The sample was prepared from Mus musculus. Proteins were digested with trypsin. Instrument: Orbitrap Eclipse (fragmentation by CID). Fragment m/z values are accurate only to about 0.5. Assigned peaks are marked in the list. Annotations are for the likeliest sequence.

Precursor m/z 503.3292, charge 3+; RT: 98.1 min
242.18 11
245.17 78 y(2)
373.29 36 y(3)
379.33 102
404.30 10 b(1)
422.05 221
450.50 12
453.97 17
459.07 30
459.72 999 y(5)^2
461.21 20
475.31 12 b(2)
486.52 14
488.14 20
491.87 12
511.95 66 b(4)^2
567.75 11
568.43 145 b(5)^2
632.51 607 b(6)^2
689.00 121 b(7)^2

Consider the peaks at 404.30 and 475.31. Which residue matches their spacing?
Difference 71.01, in line with alanine (A) (residue mass 71.04).

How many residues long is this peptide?
Residue count: 8.

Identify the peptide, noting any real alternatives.
(tmtpro)-VADK(tmtpro)IQLI
Assignment confidence: 0.99
Other candidates: nothing close

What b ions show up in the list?
b1, b2, b4, b5, b6 and b7.